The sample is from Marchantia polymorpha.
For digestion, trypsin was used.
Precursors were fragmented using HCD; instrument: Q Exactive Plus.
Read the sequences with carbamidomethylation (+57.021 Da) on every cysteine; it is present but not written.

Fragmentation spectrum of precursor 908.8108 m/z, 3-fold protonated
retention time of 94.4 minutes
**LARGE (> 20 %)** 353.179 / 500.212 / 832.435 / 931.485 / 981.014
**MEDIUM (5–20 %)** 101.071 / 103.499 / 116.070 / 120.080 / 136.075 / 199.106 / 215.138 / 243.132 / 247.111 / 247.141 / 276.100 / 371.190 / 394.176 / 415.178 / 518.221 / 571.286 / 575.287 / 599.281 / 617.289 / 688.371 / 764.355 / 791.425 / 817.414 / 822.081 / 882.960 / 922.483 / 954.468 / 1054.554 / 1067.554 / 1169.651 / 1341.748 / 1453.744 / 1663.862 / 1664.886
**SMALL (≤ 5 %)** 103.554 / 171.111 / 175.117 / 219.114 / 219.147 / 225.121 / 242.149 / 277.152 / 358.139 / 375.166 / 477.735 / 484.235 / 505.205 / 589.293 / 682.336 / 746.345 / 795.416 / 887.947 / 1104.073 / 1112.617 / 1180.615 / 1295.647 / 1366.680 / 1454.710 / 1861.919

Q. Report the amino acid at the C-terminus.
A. Arginine, symbol R.

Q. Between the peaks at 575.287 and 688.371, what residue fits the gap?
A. The difference is 113.084, which corresponds to leucine or isoleucine (L/I), residue mass 113.084.

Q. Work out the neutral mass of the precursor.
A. Using (m/z − 1.00728) × 3, the mass is 2723.411 Da.

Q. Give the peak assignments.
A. y1 +R = 175.117; y5 = 575.287; y6 +L = 688.371; y7 +E = 817.414; y8 +H = 954.468; y8++ = 477.735; y9 +I = 1067.554; y10 +L = 1180.615; y11 +D = 1295.647; y12 +A = 1366.680; y13 +S = 1453.744; y15 +PL = 1663.862; y15++ = 832.435; y16++ +T = 882.960; y17++ +P = 931.485; y18++ +V = 981.014; y19++ +F = 1054.554; y20++ +V = 1104.073; b2 +EL = 243.132; b3 +Q = 371.190; b4 +M(ox) = 518.221; b5 +V = 617.289; b6 +F = 764.355; y17-H2O++ = 922.483; b2-H2O = 225.121; b3-H2O = 353.179; b4-H2O = 500.212; b5-H2O = 599.281; b6-H2O = 746.345; a2 = 215.138; a5 = 589.293; internal PT-CO = 171.111; internal PT = 199.106; internal M(ox)V-CO = 219.114; internal VF-CO = 219.147; internal LQ = 242.149; internal M(ox)V = 247.111; internal VF = 247.141; internal QM(ox) = 276.100; internal QM(ox)V = 375.166; internal M(ox)VF = 394.176; internal PLSAD = 484.235; imm. Q = 101.071; imm. F = 120.080

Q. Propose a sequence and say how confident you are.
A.
1. ELQM(ox)VFVPTPLSADLIHELQASNR, 90%

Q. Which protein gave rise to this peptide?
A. protein-disulfide reductase (Mp_3g20240, A0AAF6B2V3), residues 77 to 100 (other genes whose proteins hold it: 1).

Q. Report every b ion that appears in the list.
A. b2, b3, b4, b5 and b6.